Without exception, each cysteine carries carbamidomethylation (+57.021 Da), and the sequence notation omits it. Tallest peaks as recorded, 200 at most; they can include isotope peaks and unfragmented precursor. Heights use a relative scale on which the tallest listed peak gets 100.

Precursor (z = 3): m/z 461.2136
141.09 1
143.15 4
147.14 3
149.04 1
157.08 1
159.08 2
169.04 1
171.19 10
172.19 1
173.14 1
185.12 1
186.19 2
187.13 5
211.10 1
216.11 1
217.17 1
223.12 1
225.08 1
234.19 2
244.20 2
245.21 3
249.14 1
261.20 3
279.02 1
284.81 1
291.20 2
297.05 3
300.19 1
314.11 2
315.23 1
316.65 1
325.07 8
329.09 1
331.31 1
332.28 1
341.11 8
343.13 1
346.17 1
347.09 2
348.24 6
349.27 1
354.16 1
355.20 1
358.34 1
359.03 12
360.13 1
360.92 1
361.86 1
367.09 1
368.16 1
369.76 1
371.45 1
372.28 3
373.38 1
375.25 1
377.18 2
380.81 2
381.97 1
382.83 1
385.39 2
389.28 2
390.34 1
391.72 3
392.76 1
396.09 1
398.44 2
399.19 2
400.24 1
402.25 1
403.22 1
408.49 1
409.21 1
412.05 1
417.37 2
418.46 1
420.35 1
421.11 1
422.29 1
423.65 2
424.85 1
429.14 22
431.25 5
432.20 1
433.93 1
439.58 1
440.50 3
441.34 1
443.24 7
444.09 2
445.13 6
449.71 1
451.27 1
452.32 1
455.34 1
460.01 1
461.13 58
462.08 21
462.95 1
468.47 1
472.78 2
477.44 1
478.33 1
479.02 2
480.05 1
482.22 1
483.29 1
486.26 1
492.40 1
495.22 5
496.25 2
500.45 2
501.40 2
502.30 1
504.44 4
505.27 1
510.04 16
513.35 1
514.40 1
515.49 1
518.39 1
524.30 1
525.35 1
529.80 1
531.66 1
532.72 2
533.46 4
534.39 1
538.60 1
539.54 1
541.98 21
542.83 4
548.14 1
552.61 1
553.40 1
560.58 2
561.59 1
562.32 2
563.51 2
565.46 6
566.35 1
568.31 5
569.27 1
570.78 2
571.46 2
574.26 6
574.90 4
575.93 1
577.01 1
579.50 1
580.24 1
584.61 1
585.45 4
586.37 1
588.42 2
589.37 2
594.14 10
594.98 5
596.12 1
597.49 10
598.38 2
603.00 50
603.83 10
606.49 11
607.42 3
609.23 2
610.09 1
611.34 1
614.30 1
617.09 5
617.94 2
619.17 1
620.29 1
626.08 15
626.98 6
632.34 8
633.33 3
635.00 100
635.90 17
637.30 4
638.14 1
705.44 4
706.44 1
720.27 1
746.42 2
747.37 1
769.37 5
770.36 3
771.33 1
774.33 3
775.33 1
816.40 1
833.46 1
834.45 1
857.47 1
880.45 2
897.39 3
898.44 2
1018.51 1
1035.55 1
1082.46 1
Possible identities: {"IGEGQQHHM[Oxidation]GGSK": "99%"}
Molecular formula: C55H88N20O20S; Precursor error: -1.1 ppm; Bond coverage: 10 of 12; Neutral mass: 1380.619 Da; Peptide ends: one end was not made by the enzyme
What each peak is: 147.14 y1, 234.19 y2, 348.24 y4, 495.22 y5, 632.34 y6, 769.37 y7, 385.39 y7^2, 897.39 y8, 541.98 y10^2, 606.49 y11^2, 635.00 y12^2, 171.19 b2, 574.90 b11^2, 597.49 y11-18^2, 626.08 y12-18^2, 143.15 a2, 496.25 y5 iso1, 633.33 y6 iso1, 770.36 y7 iso1, 898.44 y8 iso1

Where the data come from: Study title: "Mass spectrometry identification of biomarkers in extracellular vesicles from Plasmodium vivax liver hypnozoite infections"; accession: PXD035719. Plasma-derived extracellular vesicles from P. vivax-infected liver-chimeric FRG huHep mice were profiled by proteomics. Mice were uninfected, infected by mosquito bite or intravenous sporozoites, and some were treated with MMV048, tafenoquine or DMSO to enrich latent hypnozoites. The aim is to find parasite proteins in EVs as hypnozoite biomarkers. Conditions of this sample: material: plasma extracellular vesicles. The protease here was trypsin. MS instrument: Orbitrap Fusion Lumos | fragmentation: HCD. MS2 resolution: low (0.5 m/z tolerance).